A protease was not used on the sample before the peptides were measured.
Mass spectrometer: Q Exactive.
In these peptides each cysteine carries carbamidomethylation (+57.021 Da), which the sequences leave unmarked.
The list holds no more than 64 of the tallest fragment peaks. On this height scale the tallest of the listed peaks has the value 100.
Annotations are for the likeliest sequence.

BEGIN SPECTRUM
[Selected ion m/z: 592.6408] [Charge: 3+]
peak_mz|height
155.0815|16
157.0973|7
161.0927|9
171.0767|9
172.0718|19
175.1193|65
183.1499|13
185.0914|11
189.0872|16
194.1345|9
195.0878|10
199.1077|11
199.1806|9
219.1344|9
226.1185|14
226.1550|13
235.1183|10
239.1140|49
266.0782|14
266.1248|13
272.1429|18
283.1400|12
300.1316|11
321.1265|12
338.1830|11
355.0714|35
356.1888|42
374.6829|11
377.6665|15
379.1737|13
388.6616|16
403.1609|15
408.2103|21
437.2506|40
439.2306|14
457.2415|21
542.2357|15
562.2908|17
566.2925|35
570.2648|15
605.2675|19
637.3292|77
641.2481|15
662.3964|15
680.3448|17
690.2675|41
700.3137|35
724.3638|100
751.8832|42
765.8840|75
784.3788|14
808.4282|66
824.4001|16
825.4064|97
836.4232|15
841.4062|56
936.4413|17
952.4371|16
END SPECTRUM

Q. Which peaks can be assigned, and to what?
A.
  172.0718 b2
  175.1193 y1
  283.1400 int QGP
  300.1316 b3
  338.1830 y2
  437.2506 y3
  566.2925 y4
  637.3292 y5
  724.3638 y6
  825.4064 y7
  936.4413 y8-NH3

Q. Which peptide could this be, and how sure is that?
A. {"NGQKLQGPQTSAEVYR": "99%"}

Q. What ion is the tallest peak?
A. That peak, m/z 724.3638, is y6: the last 6 residues (SAEVYR), charge 1+.

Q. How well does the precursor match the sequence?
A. Compared with the calculated m/z (592.6393), the error amounts to +2.5 ppm.

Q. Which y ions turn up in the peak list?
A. y1, y2, y3, y4, y5, y6 and y7.

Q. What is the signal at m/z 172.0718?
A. You are looking at b2 at m/z 172.0718, which corresponds to the first 2 residues (NG), charge 1+.